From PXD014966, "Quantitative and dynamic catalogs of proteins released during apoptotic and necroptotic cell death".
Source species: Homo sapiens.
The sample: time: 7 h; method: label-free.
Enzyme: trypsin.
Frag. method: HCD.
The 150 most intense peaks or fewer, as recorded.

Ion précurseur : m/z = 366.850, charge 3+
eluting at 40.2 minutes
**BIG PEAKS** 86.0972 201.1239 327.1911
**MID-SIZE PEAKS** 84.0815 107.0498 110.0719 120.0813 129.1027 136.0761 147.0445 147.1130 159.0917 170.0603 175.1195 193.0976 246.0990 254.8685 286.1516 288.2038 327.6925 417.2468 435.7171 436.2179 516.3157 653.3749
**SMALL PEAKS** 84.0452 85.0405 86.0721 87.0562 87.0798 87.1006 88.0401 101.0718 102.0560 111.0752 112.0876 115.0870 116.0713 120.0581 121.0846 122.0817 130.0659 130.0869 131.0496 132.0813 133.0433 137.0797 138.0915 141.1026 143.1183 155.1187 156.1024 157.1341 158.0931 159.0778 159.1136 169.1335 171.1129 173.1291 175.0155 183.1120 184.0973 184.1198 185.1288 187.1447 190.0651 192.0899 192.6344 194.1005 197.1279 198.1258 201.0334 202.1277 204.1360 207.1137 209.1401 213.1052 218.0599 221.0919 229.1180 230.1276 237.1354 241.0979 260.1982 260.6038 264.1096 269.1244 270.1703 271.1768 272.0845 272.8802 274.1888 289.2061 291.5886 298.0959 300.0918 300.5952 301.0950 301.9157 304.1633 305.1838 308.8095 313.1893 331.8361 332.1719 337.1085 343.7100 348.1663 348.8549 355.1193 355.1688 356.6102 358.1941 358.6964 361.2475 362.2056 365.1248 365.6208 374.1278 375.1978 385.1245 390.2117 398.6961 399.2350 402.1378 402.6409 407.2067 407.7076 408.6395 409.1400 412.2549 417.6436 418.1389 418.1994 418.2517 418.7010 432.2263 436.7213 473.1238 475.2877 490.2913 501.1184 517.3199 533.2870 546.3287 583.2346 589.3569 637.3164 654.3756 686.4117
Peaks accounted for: 84.0452 (imm(E-H2O)), 86.0972 (imm(L/I)), 87.1006 (imm(L/I) 13C), 88.0401 (a(1)+), 102.0560 (imm(E)), 110.0719 (imm(H)), 111.0752 (imm(H) 13C), 112.0876 (imm(R-NH3)), 133.0433 (imm(C(cam))), 143.1183 (int LG-CO), 158.0931 (y(1)-NH3+), 171.1129 (int LG), 175.1195 (y(1)+), 190.0651 (int GC[Carbamidomethyl]-CO), 201.1239 (a(2)+), 202.1277 (a(2)+ 13C), 209.1401 (int HV-CO), 218.0599 (int GC[Carbamidomethyl]), 229.1180 (b(2)+), 237.1354 (int HV), 271.1768 (y(2)-NH3+), 288.2038 (y(2)+), 289.2061 (y(2)+ 13C), 298.0959 (int C[Carbamidomethyl]H), 327.1911 (y(5)++), 327.6925 (y(5)++ 13C), 355.1193 (int GC[Carbamidomethyl]H), 398.6961 (y(6)-NH3++), 399.2350 (y(3)-H2O+), 407.2067 (y(6)++), 407.7076 (y(6)++ 13C), 417.2468 (y(3)+), 435.7171 (y(7)++), 436.2179 (y(7)++ 13C), 436.7213 (y(7)++ 13C2), 516.3157 (y(4)+), 517.3199 (y(4)+ 13C), 583.2346 (b(5)+), 653.3749 (y(5)+), 654.3756 (y(5)+ 13C)
Peptide candidates:
#1 DLGC[Carbamidomethyl]HVELR [99%]
Calculated monoisotopic mass: 1097.5288 Da
Cleavages seen: 7 of 8
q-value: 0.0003
Protein's organism: Homo sapiens
Observed mass: 1097.528 Da
Residues the ladder does not order: D1-L2